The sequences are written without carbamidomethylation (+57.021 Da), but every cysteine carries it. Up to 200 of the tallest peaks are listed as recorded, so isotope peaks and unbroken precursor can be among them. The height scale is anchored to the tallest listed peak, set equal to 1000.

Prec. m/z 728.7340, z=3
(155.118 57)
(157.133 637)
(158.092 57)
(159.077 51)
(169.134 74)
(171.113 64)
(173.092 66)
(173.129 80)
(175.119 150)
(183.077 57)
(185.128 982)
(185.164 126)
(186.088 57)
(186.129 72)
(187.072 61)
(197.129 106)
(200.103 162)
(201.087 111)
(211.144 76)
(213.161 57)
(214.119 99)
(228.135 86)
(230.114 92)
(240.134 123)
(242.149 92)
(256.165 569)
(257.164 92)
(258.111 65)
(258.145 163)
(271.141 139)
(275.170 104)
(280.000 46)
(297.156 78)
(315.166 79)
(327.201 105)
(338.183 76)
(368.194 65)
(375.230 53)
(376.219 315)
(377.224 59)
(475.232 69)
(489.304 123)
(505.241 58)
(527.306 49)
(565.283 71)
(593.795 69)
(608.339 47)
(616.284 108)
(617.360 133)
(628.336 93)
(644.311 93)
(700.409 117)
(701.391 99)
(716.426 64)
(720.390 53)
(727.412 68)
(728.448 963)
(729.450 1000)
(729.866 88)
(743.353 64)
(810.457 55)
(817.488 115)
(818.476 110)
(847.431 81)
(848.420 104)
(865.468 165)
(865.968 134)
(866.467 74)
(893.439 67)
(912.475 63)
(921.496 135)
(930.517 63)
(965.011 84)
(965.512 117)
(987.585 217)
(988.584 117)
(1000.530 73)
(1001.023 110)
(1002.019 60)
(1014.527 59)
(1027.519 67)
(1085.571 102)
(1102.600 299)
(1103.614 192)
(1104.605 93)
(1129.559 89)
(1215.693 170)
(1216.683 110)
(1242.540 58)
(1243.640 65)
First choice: LAAAQAEGEKLN(deam)GLTVQITQK (99%)
Molecular formula: C94H162N26O33; Share of listed intensity explained: 51%; Bonds covered: 13 of 20; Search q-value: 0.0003; Source protein: Large ribosomal subunit protein bL9 (rplI, Q1LLX1); Residues: 62-82; Precursor neutral mass: 2183.180 Da; Order not fixed by the main ion series: L1-A2, A6-K10, G13-L14, Q20-K21
Peak assignments: 157.133 = a2; 159.077 = internal EG-CO; 171.113 = internal GL; 173.092 = internal AE-CO; 183.077 = internal AE-H2O; 185.128 = b2; 187.072 = internal EG; 200.103 = internal AQ; 201.087 = internal AE; 214.119 = internal AAA; 228.135 = internal VQ; 230.114 = internal TQ; 242.149 = internal QI; 256.165 = b3; 258.145 = y2-NH3; 271.141 = internal AAQ; 275.170 = y2; 297.156 = internal GEK-H2O; 315.166 = internal GEK; 327.201 = b4; 376.219 = y3; 377.224 = y3 isotope; 489.304 = y4; 608.339 = y11 2+; 617.360 = y5; 716.426 = y6; 817.488 = y7; 865.468 = y16 2+; 865.968 = y16 2+ isotope; 866.467 = y16 2+ 2nd isotope; 965.011 = y18 2+; 965.512 = y18 2+ isotope; 987.585 = y9; 988.584 = y9 isotope; 1000.530 = y19 2+; 1001.023 = y19 2+ isotope; 1085.571 = y10-NH3; 1102.600 = y10; 1215.693 = y11

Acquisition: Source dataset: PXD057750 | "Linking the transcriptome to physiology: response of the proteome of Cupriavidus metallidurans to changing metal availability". Biological source: Cupriavidus metallidurans CH34. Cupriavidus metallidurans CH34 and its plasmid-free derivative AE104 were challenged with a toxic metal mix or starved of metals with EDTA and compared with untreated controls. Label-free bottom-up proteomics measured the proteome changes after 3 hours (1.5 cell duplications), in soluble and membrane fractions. The sample: medium: Tris-buffered mineral salt medium with sodium gluconate. enzyme=trypsin. The spectra come from Orbitrap Exploris 480, and fragmentation was by HCD.